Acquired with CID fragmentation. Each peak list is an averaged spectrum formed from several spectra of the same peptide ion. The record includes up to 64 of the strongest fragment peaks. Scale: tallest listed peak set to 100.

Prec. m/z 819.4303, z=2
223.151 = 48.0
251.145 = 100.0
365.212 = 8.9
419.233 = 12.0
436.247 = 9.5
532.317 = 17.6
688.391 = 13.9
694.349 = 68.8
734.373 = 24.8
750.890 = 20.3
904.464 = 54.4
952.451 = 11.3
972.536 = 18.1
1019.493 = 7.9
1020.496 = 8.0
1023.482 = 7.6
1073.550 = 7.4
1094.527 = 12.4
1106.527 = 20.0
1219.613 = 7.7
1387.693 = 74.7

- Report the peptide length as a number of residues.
  Residues: 15.

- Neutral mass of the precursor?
  With 1.00728 as the proton mass, (m/z − 1.00728) × 2 = 1636.846 Da.

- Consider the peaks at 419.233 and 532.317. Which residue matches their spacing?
  Delta = 113.084; match: leucine or isoleucine (L/I) (residue mass 113.084).

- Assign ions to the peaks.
  b(2)+ = 251.145, y(13)+ = 1387.693, y(13)++ = 694.349, y(8)+ = 904.464, a(2)+ = 223.151, b(7)+ = 734.373, y(14)++ = 750.890, y(10)+ = 1106.527, b(5)+ = 532.317, b(4)+ = 419.233, y(4)+ = 436.247, y(3)+ = 365.212, y(9)+ isotope = 1020.496, y(9)+ = 1019.493, y(11)+ = 1219.613, b(10)+ = 1073.550

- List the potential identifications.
  HLPAISDPEIEAAFK (confidence 0.99)

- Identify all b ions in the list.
  b2, b4, b5, b7 and b10.

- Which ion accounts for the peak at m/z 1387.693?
  It is y(13)+ at m/z 1387.693: the last 13 residues (PAISDPEIEAAFK), charge 1+.

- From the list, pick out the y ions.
  y3, y4, y8, y9, y10, y11, y13 and y14.

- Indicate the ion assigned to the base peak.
  The peak at m/z 251.145 comes from b(2)+, that is, the first 2 residues (HL), charge 1+.